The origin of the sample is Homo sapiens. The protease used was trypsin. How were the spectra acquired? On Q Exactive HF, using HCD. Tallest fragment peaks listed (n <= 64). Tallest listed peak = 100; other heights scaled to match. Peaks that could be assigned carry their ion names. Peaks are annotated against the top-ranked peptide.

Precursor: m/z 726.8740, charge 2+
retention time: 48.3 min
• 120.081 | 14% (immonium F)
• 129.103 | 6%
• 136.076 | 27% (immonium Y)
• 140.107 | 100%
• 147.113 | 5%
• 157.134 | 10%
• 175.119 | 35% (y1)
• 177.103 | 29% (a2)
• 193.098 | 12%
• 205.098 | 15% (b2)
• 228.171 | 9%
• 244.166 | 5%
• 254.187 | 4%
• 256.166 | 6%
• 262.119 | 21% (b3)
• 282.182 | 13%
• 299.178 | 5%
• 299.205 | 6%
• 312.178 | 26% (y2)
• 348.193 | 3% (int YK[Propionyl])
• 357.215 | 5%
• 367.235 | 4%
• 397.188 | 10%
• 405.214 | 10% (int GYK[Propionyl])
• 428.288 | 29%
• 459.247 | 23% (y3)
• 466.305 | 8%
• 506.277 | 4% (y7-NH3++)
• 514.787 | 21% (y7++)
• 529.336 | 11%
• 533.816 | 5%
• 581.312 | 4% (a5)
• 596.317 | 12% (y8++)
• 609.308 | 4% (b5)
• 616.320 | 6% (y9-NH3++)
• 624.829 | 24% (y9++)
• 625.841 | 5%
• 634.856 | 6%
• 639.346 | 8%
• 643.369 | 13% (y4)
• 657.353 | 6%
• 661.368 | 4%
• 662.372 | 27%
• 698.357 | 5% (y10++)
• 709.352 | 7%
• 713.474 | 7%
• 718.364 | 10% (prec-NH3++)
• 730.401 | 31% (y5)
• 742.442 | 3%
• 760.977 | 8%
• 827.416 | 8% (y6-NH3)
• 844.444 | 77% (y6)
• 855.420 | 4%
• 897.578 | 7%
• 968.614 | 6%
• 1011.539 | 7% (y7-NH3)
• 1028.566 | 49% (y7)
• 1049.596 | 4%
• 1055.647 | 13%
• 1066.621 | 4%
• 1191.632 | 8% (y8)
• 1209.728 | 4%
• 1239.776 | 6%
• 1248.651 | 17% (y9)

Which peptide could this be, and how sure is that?
GFGYK[Propionyl]NSK[Propionyl]FHR (90%)